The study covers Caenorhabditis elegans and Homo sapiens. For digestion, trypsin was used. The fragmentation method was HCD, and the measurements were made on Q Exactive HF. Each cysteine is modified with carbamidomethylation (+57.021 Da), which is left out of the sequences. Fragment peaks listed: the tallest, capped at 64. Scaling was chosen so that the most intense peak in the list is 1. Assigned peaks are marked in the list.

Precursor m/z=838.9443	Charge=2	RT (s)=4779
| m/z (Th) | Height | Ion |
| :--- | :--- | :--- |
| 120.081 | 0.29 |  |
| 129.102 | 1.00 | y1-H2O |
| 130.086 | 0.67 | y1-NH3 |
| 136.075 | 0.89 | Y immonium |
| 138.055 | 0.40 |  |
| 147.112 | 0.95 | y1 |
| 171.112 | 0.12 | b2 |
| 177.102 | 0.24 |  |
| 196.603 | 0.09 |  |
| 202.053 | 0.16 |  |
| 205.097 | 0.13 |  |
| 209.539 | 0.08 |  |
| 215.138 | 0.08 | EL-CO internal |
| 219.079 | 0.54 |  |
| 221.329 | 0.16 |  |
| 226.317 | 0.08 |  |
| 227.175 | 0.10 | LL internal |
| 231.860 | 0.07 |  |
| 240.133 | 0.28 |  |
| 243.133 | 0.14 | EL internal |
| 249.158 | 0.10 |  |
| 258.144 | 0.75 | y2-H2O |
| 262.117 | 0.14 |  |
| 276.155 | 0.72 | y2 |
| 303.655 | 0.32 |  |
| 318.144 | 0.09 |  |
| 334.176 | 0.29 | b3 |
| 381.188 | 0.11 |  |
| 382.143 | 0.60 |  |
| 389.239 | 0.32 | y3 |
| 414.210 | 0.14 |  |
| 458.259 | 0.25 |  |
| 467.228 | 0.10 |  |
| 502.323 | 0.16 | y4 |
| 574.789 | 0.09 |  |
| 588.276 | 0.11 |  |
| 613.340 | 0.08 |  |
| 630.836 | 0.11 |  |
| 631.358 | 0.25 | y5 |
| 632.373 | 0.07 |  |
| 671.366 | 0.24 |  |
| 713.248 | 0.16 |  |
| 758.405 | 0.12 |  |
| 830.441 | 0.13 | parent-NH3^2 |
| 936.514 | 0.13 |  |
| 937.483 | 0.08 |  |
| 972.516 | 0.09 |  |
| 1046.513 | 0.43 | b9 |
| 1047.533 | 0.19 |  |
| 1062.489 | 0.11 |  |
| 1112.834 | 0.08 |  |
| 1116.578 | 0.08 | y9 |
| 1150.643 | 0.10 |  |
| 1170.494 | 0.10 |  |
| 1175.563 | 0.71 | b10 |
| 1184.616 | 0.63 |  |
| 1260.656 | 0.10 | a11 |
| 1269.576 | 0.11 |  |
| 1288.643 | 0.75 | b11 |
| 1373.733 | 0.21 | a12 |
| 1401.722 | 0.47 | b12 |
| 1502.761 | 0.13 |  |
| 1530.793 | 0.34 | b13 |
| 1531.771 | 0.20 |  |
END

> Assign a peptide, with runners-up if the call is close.
IGYLNDRVDELLEK 99%
Probable co-eluting peptide: AM[+15.9949]YLPDTLSPADQLK (2+, m/z 839.92): b2 219.079, b3 382.143, y6 671.366, y7 758.405, y11 1184.616